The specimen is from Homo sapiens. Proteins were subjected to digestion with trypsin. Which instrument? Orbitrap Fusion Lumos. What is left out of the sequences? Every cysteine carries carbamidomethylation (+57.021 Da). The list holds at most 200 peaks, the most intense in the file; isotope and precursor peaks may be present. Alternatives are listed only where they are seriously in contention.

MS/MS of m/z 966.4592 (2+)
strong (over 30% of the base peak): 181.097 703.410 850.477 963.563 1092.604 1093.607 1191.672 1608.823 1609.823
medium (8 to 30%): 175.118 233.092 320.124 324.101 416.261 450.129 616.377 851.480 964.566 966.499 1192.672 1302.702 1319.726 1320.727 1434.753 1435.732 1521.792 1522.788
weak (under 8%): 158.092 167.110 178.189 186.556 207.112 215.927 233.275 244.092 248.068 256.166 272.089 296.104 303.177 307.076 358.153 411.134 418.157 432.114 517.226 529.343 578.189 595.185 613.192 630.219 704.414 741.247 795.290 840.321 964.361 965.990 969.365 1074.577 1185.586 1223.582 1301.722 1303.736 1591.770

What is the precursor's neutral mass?
Computed: 1930.904 Da. Method: (m/z − 1.00728) × 2.

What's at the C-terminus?
R, arginine.

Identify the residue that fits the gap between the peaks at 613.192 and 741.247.
The two peaks differ by 128.055; this matches glutamine (Q), residue mass 128.059.

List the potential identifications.
1) YCSSDQVEIFSSLLQR - 0.99

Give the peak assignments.
- y9, 1092.604
- y7, 850.477
- y14, 1608.823
- y8, 963.563
- y10, 1191.672
- y9 13C, 1093.607
- y6, 703.410
- y14 13C, 1609.823
- b2, 324.101
- y11, 1319.726
- y7 13C, 851.480
- y12, 1434.753
- y13, 1521.792
- y8 13C, 964.566
- y10 13C, 1192.672
- y11 13C, 1320.727
- y5, 616.377
- y11-NH3, 1302.702
- y1, 175.118
- y3, 416.261
- y13 13C, 1522.788
- internal-CSSD, 450.129
- a2, 296.104
- y2, 303.177
- y4, 529.343
- y6 13C, 704.414
- b6, 741.247
- internal-SSDQ, 418.157
- internal-DQ, 244.092
- b5, 613.192
- b3, 411.134
- b8, 969.365
- internal-CS, 248.068
- b5-H2O, 595.185
- b7, 840.321
- y11-H2O, 1301.722
- y1-NH3, 158.092

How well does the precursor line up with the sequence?
Using the theoretical m/z of 966.4620, one obtains an error of -2.9 ppm.

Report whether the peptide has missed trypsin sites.
No missed cleavages.

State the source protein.
Putative inactive phosphatidylinositol 4-kinase alpha-like protein P1 (PI4KAP1, Q8N8J0), residues 54 to 69; number of other genes with the same peptide: 2.

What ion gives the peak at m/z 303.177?
m/z 303.177 represents y2, namely the last 2 residues (QR), charge 1+.